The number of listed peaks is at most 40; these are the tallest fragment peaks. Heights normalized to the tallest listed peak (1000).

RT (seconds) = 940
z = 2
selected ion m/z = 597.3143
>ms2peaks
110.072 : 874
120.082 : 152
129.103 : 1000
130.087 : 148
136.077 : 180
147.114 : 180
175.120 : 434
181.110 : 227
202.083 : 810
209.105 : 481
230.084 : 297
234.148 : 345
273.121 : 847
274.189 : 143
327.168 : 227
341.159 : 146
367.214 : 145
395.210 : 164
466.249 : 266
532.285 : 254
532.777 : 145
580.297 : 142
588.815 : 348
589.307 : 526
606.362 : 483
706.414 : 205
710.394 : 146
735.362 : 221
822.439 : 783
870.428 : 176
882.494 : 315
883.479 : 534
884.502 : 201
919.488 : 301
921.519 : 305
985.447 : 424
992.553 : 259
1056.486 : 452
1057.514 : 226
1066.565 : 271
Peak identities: 147.11 is y1; 234.15 is y2; 606.36 is y5; 822.44 is y7; 921.52 is y8; 992.55 is y9; 202.08 is b2; 273.12 is b3; 129.10 is y1-H2O; 130.09 is y1-NH3; 120.08 is imm F
Candidate sequences:
#1 SNAVSEPKFSK | 99%
Molecular formula: C52H84N14O18
Error: +4.4 ppm
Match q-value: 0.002
From protein: Dissimilatory sulfite reductase beta subunit (SAMN02745219_00873, A0A1M6DA33)
Location: 290-300
Neutral mass: 1192.614 Da
Peptide ends: one end was not made by the enzyme

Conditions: Organism: Desulfofundulus sp. TPOSR. Conditions of this sample: strain: TPOSR (DSM 110707); genome: GCF_011393055.1; material: cells; treatment: lactate (20 mM) as electron donor; time: mid-exponential phase. For digestion, trypsin was used. MS instrument: Orbitrap Exploris 480 | fragmentation: HCD.